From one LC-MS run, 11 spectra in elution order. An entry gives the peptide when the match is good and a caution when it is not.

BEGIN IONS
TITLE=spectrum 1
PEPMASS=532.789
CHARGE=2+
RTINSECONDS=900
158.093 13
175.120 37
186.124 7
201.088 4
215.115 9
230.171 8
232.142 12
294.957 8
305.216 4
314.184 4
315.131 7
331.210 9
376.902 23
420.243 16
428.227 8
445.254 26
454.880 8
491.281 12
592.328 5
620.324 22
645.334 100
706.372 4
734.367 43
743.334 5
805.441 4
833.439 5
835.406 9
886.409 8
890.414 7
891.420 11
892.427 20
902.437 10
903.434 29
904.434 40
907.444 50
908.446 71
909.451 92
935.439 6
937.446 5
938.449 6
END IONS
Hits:
* [TMTpro]-DAENVGR (prob. 0.99)
Marked peaks: 158.093 = y1-NH3, 175.120 = y1, 201.088 = int. AE, 215.115 = y2-NH3, 232.142 = y2, 305.216 = tag ion, 314.184 = y3-NH3, 315.131 = int. AEN, 331.210 = y3, 420.243 = b1, 428.227 = y4-NH3, 445.254 = y4, 491.281 = b2, 592.328 = a3, 620.324 = b3, 645.334 = y6, 706.372 = a4, 734.367 = b4, 805.441 = a5, 833.439 = b5

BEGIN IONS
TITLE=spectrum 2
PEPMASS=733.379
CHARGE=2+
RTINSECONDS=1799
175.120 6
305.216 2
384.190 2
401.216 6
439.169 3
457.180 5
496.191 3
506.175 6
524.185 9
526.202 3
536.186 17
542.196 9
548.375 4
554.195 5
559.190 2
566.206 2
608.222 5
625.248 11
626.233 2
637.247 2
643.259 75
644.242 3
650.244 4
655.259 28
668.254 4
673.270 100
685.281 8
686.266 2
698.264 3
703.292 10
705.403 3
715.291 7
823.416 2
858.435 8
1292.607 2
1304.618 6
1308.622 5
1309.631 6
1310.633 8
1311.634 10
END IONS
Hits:
* [TMTpro]-STDQSLEPER (prob. 0.90)
Marked peaks: 175.120 = y1, 305.216 = tag ion, 384.190 = y3-NH3, 401.216 = y3, 823.416 = b5, 858.435 = y7

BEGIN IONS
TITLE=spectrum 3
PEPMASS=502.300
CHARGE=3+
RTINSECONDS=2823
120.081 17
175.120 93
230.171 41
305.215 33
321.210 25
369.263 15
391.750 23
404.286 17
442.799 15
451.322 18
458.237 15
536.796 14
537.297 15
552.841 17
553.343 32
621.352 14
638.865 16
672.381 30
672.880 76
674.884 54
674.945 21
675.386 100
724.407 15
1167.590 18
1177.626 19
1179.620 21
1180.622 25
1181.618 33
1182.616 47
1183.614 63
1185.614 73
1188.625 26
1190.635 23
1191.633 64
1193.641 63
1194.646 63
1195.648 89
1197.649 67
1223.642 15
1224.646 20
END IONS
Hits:
* [TMTpro]-K[TMTpro]FYGPER (prob. 0.90)
Marked peaks: 120.081 = immonium F, 175.120 = y1, 305.215 = tag ion, 369.263 = b1²⁺, 442.799 = b2²⁺, 458.237 = y4, 552.841 = b4²⁺

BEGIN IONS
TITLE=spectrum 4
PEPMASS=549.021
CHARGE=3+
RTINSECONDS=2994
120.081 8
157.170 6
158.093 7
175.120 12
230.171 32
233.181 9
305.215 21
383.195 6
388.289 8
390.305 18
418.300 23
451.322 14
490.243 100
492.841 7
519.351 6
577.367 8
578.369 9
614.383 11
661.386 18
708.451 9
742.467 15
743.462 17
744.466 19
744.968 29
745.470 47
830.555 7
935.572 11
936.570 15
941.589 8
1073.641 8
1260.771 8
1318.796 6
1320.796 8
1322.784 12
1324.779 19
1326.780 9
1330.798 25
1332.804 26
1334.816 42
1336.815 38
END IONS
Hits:
* [TMTpro]-IGADTK[TMTpro]K[TMTpro] (prob. 0.85)
Marked peaks: 305.215 = tag ion, 390.305 = a1, 418.300 = b1, 451.322 = y1, 492.841 = y3²⁺, 614.383 = y6²⁺, 661.386 = b4

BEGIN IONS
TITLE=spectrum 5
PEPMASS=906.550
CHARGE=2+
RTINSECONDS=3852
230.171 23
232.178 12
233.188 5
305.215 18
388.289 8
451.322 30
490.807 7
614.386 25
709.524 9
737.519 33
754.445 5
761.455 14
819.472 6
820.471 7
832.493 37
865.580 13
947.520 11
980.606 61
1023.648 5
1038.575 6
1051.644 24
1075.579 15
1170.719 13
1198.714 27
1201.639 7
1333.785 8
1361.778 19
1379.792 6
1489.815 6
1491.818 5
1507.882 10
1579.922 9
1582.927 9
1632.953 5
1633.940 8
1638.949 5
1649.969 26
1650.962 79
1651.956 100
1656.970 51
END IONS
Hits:
* [TMTpro]-K[TMTpro]QDAFYK[TMTpro] (prob. 0.99)
Marked peaks: 305.215 = tag ion, 451.322 = y1, 614.386 = y2, 709.524 = a1, 737.519 = b1, 761.455 = y3, 832.493 = y4, 865.580 = b2, 947.520 = y5, 980.606 = b3, 1023.648 = a4, 1051.644 = b4, 1075.579 = y6, 1170.719 = a5, 1198.714 = b5, 1333.785 = a6, 1361.778 = b6

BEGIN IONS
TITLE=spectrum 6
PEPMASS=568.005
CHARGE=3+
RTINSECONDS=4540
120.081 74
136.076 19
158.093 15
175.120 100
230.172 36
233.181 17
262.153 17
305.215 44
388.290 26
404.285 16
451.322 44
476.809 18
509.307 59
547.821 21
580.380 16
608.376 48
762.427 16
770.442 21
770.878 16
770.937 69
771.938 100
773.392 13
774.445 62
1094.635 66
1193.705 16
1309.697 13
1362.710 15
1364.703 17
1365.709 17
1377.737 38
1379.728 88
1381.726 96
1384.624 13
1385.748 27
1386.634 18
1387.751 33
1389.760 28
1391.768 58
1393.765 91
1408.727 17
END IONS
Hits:
* [TMTpro]-GFVPEK[TMTpro]NFR (prob. 0.90)
Marked peaks: 120.081 = immonium F, 158.093 = y1-NH3, 175.120 = y1, 305.215 = tag ion, 509.307 = b2, 547.821 = y6²⁺, 580.380 = a3, 608.376 = b3, 1094.635 = y6, 1193.705 = y7

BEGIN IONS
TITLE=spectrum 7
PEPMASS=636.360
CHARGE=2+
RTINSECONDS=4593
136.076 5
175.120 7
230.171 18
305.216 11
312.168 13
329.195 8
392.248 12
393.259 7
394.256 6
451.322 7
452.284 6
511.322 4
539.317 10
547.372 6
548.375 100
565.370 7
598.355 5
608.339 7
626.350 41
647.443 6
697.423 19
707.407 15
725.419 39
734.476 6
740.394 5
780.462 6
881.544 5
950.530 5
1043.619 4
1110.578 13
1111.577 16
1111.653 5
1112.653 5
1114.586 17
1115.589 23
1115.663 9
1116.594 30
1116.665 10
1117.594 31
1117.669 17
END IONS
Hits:
* [TMTpro]-FLQSYPGR (prob. 0.90)
Marked peaks: 136.076 = immonium Y, 175.120 = y1, 305.216 = tag ion, 312.168 = y3-NH3, 329.195 = y3, 452.284 = b1, 565.370 = b2, 780.462 = b4

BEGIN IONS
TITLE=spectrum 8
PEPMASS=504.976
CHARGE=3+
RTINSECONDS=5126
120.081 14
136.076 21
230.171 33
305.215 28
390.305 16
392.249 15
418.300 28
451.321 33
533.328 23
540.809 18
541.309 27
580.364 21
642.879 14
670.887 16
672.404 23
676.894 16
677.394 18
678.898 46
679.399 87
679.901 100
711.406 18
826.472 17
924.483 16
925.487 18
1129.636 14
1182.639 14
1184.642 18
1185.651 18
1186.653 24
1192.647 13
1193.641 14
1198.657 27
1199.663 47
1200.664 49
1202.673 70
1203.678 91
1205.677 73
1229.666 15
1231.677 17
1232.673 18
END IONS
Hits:
* [TMTpro]-IDRIMEK[TMTpro] (prob. 0.55)
* [TMTpro]-IDRLMEK[TMTpro] (prob. 0.35)
Leucine and isoleucine cannot be told apart here.
Marked peaks for the leading candidate: 305.215 = tag ion, 390.305 = a1, 418.300 = b1, 451.321 = y1, 533.328 = b2, 580.364 = y2, 672.404 = b3-NH3, 711.406 = y3

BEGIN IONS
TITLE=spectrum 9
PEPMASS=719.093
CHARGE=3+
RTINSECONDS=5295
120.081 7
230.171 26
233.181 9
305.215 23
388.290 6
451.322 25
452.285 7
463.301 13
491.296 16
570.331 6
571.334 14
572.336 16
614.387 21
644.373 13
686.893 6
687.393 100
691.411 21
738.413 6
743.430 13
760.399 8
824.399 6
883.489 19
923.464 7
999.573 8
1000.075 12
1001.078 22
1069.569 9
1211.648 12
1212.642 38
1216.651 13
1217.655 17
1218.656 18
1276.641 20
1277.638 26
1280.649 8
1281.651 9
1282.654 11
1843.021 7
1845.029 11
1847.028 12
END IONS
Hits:
* [TMTpro]-FSAQLEK[TMTpro]EYK[TMTpro] (prob. 0.90)
Marked peaks: 120.081 = immonium F, 305.215 = tag ion, 451.322 = y1, 452.285 = b1, 614.387 = y2, 644.373 = y5-NH3²⁺, 738.413 = b4, 743.430 = y3

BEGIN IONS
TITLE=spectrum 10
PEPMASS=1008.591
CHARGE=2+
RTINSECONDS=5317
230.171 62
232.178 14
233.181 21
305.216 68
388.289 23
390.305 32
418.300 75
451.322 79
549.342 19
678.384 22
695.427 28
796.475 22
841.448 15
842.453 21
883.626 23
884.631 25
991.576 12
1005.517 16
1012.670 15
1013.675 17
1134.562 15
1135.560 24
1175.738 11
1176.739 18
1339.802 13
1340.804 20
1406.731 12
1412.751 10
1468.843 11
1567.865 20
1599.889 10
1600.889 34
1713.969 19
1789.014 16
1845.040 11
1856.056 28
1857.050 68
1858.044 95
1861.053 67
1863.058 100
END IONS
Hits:
* [TMTpro]-IMEYYEK[TMTpro]K[TMTpro] (prob. 0.99)
Marked peaks: 305.216 = tag ion, 390.305 = a1, 418.300 = b1, 451.322 = y1, 549.342 = b2, 678.384 = b3, 841.448 = b4, 883.626 = y2, 884.631 = y2 13C, 1012.670 = y3, 1013.675 = y3 13C, 1175.738 = y4

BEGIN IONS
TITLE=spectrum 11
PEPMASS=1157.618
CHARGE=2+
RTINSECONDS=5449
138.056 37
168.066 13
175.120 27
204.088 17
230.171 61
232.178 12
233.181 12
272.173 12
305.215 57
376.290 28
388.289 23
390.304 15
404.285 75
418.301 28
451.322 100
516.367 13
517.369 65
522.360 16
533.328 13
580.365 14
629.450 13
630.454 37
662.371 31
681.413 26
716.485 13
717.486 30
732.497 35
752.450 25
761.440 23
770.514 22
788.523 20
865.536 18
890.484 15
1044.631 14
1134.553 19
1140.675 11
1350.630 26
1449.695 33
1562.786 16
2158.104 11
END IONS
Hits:
* [TMTpro]-VEEVEEDSEVLATEK[TMTpro] (prob. 0.99)
Marked peaks: 305.215 = tag ion, 376.290 = a1, 404.285 = b1, 451.322 = y1, 533.328 = b2, 580.365 = y2, 662.371 = b3, 681.413 = y3, 752.450 = y4, 761.440 = b4, 865.536 = y5, 890.484 = b5, 1134.553 = b7, 1350.630 = b9, 1449.695 = b10, 1562.786 = b11

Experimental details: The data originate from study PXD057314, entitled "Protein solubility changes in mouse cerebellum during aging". Taxon: Mus musculus. Conditions of this sample: run type: fraction series; material: cerebellum; fraction: 20. Protease: trypsin. Instrument: Orbitrap Exploris 480 (fragmentation by HCD).